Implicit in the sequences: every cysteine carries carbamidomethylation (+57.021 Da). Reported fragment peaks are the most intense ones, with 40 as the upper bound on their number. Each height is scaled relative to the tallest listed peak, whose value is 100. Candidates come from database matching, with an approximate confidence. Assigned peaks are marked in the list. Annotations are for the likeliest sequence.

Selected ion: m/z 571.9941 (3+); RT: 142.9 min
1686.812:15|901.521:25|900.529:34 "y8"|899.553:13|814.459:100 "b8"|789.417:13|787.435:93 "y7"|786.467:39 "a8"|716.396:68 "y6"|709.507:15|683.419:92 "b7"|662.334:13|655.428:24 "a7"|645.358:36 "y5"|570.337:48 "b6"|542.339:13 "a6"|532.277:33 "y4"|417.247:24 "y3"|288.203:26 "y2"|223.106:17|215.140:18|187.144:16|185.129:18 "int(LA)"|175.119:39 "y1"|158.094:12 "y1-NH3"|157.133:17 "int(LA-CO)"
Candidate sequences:
#1 RGIGSVLMLAALDELR - 0.99
PTMs: none; Calculated mass: 1712.9607 Da; Error: -0.1 ppm; Share of listed intensity explained: 83%; Bond coverage: 10 of 15; Measured neutral mass: 1712.960 Da

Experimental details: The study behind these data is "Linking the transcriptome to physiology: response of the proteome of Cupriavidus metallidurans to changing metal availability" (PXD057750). The biological material was derived from Cupriavidus metallidurans CH34. Recorded for this sample: medium: Tris-buffered mineral salt medium with sodium gluconate. Protease: trypsin. Instrument and fragmentation method: Orbitrap Exploris 480, HCD.